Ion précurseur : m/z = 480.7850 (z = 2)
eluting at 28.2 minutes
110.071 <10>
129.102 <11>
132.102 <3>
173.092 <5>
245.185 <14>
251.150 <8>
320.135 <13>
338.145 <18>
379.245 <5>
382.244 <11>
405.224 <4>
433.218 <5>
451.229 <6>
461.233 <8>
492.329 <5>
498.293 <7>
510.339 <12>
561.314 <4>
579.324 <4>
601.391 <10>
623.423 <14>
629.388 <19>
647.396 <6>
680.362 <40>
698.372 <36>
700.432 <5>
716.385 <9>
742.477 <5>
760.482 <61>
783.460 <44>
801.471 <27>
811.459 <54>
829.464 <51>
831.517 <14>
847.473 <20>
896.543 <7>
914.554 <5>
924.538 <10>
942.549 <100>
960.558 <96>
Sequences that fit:
1. EAHIKHLL [0.99]
Mods: none
Molecular formula: C44H73N13O11
Precursor mass error: +0.2 ppm
Share of listed intensity explained: 62%
Protein's organism: Homo sapiens
Residues whose order the peaks leave open: none
Marked peaks:
110.071  immonium H
132.102  y(1)
173.092  a(2)
245.185  y(2)
251.150  HI internal
320.135  b(3)-H2O
338.145  b(3)
379.245  HIK internal
382.244  y(3)
433.218  b(4)-H2O
451.229  b(4)
492.329  y(4)-H2O
510.339  y(4)
561.314  b(5)-H2O
579.324  b(5)
623.423  y(5)
698.372  b(6)-H2O
716.385  b(6)
760.482  y(6)
801.471  a(7)
811.459  b(7)-H2O
829.464  b(7)
831.517  y(7)
960.558  precursor

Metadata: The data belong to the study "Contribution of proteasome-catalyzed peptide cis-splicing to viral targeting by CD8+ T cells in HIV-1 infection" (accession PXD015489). The sample was prepared from Homo sapiens. The sample: strain: C8166; material: T cell line cells; treatment: uninfected; extract: HLA class I-bound peptides (W6/32 immunoprecipitation). Undigested sample; no protease applied. Which instrument? Orbitrap Fusion Lumos.